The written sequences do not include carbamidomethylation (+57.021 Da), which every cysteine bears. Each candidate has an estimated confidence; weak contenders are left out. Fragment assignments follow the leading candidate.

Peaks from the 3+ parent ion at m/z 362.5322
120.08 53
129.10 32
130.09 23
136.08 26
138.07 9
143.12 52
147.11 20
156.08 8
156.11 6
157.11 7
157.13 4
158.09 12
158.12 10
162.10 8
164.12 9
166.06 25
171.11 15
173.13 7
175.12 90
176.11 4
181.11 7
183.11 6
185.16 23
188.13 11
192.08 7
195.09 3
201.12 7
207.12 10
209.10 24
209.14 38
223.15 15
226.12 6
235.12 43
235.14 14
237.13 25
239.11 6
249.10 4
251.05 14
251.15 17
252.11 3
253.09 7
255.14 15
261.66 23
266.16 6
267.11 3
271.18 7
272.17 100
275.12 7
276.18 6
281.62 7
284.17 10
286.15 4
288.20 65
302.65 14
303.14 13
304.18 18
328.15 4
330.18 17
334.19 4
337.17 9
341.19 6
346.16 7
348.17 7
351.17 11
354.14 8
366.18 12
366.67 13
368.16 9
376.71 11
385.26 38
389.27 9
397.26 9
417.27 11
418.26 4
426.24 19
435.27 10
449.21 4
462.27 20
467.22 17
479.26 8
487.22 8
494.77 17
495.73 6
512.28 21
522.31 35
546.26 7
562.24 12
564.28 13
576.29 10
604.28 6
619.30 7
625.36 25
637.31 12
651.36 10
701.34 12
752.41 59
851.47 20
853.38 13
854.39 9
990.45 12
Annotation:
175.12 y1 +R
272.17 y2 +P
385.26 y3 +I
522.31 y4 +H
261.66 y4²⁺
651.36 y5 +E
752.41 y6 +T
376.71 y6²⁺
851.47 y7 +V
426.24 y7²⁺
494.77 y8²⁺ +H
330.18 y8³⁺
235.12 b2 +PH
334.19 b3 +V
564.28 b5 +TE
701.34 b6 +H
351.17 b6²⁺
157.11 y1-H2O
158.09 y1-NH3
255.14 y2-NH3
546.26 b5-H2O
207.12 a2
368.16 int TEH
467.22 int HVTE
Interpretation: PHVTEHIPR, confident, 99%
Mods: none
Matched intensity: 38%
Residues whose order the peaks leave open: none

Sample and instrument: The specimen is from Homo sapiens. Sample conditions: run type: fraction series; strain: HEK293; material: cells; dose: 250 µg peptide; fraction: 06. Fragmentation technique: HCD.